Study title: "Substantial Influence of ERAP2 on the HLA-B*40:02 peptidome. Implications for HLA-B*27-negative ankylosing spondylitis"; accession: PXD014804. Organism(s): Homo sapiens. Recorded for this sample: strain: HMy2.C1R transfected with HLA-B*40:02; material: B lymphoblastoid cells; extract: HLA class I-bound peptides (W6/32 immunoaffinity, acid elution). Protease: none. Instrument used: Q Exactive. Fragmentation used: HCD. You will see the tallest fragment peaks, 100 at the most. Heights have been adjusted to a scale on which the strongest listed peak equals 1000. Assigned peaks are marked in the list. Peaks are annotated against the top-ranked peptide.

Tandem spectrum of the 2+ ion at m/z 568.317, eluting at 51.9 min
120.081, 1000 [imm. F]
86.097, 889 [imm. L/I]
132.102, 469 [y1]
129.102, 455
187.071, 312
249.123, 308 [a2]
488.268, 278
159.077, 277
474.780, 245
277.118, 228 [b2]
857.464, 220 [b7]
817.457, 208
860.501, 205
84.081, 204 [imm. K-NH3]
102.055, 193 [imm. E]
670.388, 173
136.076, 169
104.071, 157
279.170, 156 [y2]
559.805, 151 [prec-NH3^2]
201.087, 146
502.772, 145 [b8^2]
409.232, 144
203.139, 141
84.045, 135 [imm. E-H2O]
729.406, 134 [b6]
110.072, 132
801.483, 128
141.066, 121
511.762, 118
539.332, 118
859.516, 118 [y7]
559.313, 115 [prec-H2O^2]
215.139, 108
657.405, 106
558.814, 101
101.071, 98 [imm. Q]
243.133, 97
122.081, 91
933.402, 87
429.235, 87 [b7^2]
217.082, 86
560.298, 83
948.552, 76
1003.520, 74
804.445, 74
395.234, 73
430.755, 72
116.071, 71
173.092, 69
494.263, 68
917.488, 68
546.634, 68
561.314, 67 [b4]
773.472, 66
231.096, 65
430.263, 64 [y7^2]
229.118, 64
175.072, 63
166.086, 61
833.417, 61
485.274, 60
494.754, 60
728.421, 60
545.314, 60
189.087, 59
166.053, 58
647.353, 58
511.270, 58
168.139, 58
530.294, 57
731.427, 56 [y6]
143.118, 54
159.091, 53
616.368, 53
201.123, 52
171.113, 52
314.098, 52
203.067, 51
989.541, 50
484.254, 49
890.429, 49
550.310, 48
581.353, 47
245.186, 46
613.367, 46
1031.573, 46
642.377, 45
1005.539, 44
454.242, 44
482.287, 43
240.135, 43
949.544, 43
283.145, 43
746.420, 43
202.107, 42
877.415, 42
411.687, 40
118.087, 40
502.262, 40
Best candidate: FEKRPAQFL, confident
Theoretical neutral mass: 1134.6186 Da
Matched intensity: 40%
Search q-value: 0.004
Protein match: Leucine-rich repeat-containing protein 41 (LRRC41, Q15345)
Residues: 683-691
Organism: Homo sapiens
Observed mass: 1134.619 Da